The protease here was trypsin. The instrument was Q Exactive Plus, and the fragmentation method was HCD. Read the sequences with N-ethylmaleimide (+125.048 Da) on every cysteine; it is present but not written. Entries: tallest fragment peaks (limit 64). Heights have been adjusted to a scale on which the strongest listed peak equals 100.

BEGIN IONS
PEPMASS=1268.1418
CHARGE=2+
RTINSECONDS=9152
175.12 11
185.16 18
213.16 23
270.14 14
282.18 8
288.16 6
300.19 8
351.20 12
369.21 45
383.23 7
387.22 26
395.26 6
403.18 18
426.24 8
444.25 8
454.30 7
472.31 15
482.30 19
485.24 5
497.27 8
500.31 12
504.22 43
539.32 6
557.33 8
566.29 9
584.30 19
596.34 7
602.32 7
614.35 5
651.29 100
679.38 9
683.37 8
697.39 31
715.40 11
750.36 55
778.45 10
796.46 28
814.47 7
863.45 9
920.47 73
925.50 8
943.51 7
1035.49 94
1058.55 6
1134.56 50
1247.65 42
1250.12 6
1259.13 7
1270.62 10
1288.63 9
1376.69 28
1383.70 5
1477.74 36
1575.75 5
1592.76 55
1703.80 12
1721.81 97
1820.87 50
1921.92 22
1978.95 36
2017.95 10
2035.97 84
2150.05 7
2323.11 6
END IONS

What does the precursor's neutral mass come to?
2534.269 Da = 2 × (m/z − 1.00728).

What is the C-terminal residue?
R, that is, arginine.

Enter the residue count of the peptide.
The peptide has 23 residues.

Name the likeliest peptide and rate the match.
  VISSLGGTVEDTELVDGLVFTCR (prob. 99%)

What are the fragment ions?
* 651.29 = y4
* 1721.81 = y14
* 1035.49 = y8
* 2035.97 = y18
* 920.47 = y7
* 1592.76 = y13
* 750.36 = y5
* 1820.87 = y15
* 1134.56 = y9
* 369.21 = b4-H2O
* 504.22 = y3
* 1247.65 = y10
* 1477.74 = y12
* 1978.95 = y17
* 697.39 = b8-H2O
* 796.46 = b9-H2O
* 1376.69 = y11
* 387.22 = b4
* 213.16 = b2
* 1921.92 = y16
* 482.30 = b5-H2O
* 185.16 = a2
* 403.18 = y2
* 472.31 = a5
* 270.14 = int ISS-H2O
* 1703.80 = y14-H2O
* 500.31 = b5
* 715.40 = b8
* 175.12 = y1
* 2017.95 = y18-H2O
* 1270.62 = b13-H2O
* 863.45 = y6
* 1288.63 = b13
* 300.19 = b3
* 282.18 = b3-H2O
* 557.33 = b6
* 925.50 = b10-H2O
* 943.51 = b10
* 596.34 = b7-H2O
* 814.47 = b9
* 1259.13 = p-H2O^2
* 2323.11 = y21
* 539.32 = b6-H2O
* 288.16 = int ISS
* 1383.70 = b14-H2O
* 1575.75 = y13-NH3
* 614.35 = b7

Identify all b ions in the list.
b2, b3, b4, b5, b6, b7, b8, b9, b10 and b13.

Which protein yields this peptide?
T-complex protein 1 subunit delta (CCT4, Q9VK69), residues 203 to 225.